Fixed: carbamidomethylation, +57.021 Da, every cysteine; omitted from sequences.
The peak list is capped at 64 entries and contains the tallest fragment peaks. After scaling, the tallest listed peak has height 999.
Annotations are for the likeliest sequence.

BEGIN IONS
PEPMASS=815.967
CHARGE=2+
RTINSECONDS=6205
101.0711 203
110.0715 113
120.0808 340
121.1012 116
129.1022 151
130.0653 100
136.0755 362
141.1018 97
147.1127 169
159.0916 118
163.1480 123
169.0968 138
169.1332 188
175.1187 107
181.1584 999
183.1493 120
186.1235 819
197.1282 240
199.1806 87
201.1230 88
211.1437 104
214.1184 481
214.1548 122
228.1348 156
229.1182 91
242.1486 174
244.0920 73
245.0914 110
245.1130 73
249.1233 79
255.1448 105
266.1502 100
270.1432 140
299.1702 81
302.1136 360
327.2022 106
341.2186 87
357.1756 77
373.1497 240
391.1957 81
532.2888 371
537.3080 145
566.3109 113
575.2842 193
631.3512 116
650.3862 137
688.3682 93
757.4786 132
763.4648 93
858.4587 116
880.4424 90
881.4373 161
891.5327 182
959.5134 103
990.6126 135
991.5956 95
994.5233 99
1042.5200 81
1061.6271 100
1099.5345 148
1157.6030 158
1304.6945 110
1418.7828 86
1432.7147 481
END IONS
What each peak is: y1 at 147.1127 | y4 at 537.3080 | y5 at 650.3862 | y6 at 763.4648 | y7 at 891.5327 | y8 at 990.6126 | y9 at 1061.6271 | b2 at 214.1184 | b3 at 327.2022 | y1-H2O at 129.1022 | a2 at 186.1235 | internal-QAV at 299.1702 | internal-VQI at 341.2186 | internal-LDQ at 357.1756 | internal-INY at 391.1957 | imm(Q) at 101.0711 | imm(Y) at 136.0755
Candidates, best first:
* NVLDQAVQIINYIK - 0.99
Mods: none
Theoretical neutral mass: 1629.9090 Da
Matched intensity: 31%
Cleavages seen: 9 of 13
From protein: Zinc finger BED domain-containing protein 5 (ZBED5, Q49AG3)
Location: 390-403
Precursor neutral mass: 1629.919 Da

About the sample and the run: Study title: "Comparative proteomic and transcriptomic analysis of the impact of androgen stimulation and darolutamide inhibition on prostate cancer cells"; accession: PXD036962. The sample was obtained from Homo sapiens. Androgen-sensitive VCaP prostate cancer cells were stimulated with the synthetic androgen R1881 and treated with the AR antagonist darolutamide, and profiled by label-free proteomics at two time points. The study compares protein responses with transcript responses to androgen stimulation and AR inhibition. Sample details: strain: VCaP; material: prostate cancer cell line. Protein digestion was performed with trypsin. Measured on Q Exactive Plus (HCD).